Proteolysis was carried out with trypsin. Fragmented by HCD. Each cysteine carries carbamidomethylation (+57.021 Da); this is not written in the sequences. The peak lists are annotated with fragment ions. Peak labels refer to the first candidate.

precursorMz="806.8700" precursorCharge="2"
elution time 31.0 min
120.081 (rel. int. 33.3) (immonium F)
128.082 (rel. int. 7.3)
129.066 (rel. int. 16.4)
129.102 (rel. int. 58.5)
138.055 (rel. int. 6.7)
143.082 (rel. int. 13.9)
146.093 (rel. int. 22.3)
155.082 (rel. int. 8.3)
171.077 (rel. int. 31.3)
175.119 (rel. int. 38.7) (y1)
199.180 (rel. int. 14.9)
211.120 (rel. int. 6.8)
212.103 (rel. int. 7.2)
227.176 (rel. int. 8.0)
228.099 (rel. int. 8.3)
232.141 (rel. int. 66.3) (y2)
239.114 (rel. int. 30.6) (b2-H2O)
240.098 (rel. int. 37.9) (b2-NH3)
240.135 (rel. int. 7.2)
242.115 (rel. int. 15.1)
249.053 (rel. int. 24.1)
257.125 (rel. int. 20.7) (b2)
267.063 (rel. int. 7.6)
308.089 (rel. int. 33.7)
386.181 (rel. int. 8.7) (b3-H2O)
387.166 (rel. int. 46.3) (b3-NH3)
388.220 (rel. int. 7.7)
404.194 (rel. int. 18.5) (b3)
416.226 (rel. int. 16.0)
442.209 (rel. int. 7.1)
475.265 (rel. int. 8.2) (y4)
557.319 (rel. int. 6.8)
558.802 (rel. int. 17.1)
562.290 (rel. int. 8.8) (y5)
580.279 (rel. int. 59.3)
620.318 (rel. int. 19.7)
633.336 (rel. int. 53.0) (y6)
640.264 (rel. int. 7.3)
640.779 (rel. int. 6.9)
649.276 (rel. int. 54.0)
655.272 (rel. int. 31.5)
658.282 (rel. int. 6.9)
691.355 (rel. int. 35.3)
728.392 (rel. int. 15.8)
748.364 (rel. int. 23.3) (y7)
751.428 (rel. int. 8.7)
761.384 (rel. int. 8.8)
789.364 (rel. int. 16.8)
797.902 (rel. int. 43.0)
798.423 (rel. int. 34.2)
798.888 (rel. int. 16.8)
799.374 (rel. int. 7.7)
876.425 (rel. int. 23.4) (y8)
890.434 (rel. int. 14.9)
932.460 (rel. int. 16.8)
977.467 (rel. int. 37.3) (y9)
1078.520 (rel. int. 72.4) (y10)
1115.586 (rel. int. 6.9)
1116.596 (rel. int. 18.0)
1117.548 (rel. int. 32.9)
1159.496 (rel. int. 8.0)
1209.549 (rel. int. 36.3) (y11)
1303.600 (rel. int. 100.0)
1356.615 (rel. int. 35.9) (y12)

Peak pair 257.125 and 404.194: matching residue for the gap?
A residue mass of 147.068, that of phenylalanine (F), matches the observed gap of 147.069.

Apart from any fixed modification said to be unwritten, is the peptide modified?
No, none.

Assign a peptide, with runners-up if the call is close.
QQFMTTQDASKDGR 0.99

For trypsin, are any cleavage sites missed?
1 altogether: after K11.

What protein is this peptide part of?
Secretagogin (SCGN, O76038), residues 64 to 77.